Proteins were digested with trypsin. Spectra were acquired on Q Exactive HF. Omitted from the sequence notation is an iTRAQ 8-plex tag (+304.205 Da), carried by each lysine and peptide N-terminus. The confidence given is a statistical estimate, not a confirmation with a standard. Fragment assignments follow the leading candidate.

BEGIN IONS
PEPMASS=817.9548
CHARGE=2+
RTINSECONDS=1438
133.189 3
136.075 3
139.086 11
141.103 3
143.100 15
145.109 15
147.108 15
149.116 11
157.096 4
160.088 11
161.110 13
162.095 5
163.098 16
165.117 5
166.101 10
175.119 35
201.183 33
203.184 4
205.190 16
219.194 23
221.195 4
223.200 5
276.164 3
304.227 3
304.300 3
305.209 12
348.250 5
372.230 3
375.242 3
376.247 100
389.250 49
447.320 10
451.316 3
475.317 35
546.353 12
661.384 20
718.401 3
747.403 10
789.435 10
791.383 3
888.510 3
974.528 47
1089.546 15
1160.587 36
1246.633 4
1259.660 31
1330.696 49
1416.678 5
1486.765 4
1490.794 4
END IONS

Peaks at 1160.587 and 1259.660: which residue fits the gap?
The peaks are 99.073 apart, matching valine (V) with residue mass 99.068.

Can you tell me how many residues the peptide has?
Its length is 14 residues.

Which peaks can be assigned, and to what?
376.247 (b(1)+), 389.250 (y(3)+), 974.528 (y(10)+), 1160.587 (y(12)+), 475.317 (b(2)+), 175.119 (y(1)+), 1259.660 (y(13)+), 661.384 (b(4)+), 1089.546 (y(11)+), 305.209 (intact tag), 546.353 (b(3)+), 789.435 (b(6)+), 447.320 (a(2)+), 747.403 (y(7)+), 348.250 (a(1)+), 1246.633 (b(11)+), 888.510 (b(7)+), 718.401 (b(5)+), 372.230 (y(3)-NH3+), 276.164 (y(2)+)

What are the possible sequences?
* AVADGAVTAADLTR	99%

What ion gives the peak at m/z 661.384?
The peak at m/z 661.384 comes from b(4)+, that is, the first 4 residues (AVAD), charge 1+.

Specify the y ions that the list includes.
y1, y2, y3, y7, y10, y11, y12 and y13.